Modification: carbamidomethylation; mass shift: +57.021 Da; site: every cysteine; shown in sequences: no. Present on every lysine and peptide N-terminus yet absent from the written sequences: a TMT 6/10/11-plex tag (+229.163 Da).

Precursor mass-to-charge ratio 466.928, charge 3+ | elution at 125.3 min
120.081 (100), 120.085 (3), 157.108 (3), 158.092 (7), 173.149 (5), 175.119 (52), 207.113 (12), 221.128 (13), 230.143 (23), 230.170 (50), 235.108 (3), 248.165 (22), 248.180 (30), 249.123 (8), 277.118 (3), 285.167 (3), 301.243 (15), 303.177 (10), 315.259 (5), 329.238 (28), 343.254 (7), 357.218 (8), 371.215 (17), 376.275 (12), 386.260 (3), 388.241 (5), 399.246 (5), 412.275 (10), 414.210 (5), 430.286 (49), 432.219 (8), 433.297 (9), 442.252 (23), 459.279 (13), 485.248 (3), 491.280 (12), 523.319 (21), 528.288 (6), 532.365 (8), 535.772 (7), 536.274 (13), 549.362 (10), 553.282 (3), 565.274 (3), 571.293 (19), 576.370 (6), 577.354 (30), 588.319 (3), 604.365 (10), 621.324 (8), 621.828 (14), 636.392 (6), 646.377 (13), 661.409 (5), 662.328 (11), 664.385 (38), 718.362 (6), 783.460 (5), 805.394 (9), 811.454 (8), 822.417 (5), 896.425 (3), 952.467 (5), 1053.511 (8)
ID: VTFSFEAGRR
Chance of being right: 99%
PTMs: only the fixed ones
Chemical formula: C60[13C]4H100N17[15N]O17
Theoretical neutral mass: 1397.7618 Da
Protein's organism: Homo sapiens
Matched peaks:
ion	m/z
imm. F	120.081
y1-H2O	157.108
y1-NH3	158.092
y1	175.119
internal FS-CO	207.113
internal TF-CO	221.128
y4^2+	230.143
whole tag	230.170
internal FS	235.108
internal TF	249.123
internal FE	277.118
internal AGR	285.167
a1	301.243
b1	329.238
y3-NH3	371.215
y3	388.241
b2-H2O	412.275
internal EAGR	414.210
b2	430.286
y4-NH3	442.252
y4	459.279
y8^2+	485.248
y9^2+	535.772
a3	549.362
y5-NH3	571.293
b3	577.354
y5	588.319
a4	636.392
b4-H2O	646.377
b4	664.385
y6-NH3	718.362
a5	783.460
y7-NH3	805.394
b5	811.454
y7	822.417
y8-NH3	952.467
y9-NH3	1053.511

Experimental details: Sample from Homo sapiens. Digestion enzyme: trypsin. Note that the data were acquired on Q Exactive with HCD fragmentation.